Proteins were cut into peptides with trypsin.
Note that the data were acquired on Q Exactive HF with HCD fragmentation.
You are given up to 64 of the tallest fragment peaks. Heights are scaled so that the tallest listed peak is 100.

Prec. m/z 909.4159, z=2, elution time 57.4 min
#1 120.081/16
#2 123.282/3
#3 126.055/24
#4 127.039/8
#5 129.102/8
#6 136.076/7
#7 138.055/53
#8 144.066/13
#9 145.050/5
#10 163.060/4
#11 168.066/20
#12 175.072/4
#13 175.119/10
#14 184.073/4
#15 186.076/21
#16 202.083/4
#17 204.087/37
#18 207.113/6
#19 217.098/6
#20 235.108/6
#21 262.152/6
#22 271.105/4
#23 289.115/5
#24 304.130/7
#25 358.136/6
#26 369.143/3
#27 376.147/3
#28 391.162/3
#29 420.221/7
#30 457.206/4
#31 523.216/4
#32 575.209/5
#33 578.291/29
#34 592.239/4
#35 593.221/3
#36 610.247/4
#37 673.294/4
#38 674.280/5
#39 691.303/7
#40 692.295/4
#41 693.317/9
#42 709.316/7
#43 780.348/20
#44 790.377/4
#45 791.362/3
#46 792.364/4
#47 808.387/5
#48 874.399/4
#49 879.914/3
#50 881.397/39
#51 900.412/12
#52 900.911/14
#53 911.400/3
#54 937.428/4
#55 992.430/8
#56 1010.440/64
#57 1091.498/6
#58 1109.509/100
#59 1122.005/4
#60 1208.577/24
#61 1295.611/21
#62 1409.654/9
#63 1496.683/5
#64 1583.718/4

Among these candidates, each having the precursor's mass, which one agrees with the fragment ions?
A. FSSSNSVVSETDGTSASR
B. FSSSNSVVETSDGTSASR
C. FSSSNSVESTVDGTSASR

The answer is B. b and y ions with a match: 18 for A, 21 for B and 16 for C.

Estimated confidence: near certain
Peak labels: 120.081 -> immonium F; 175.072 -> int SS; 175.119 -> y1; 184.073 -> int SN-H2O; 202.083 -> int SN; 207.113 -> a2; 217.098 -> b2-H2O; 235.108 -> b2; 262.152 -> y2; 271.105 -> int SSN-H2O; 289.115 -> int SSN; 304.130 -> b3-H2O; 376.147 -> int SSSN; 391.162 -> b4-H2O; 420.221 -> y4; 523.216 -> b5; 578.291 -> y6; 592.239 -> b6-H2O; 593.221 -> b6-NH3; 610.247 -> b6; 691.303 -> b7-H2O; 692.295 -> b7-NH3; 693.317 -> y7; 709.316 -> b7; 780.348 -> y8; 790.377 -> b8-H2O; 791.362 -> b8-NH3; 792.364 -> y16(2+); 808.387 -> b8; 881.397 -> y9; 900.412 -> parent-H2O(2+); 900.911 -> parent-H2O(2+) iso1; 937.428 -> b9; 992.430 -> y10-H2O; 1010.440 -> y10; 1091.498 -> y11-H2O; 1109.509 -> y11; 1208.577 -> y12; 1295.611 -> y13; 1409.654 -> y14; 1496.683 -> y15; 1583.718 -> y16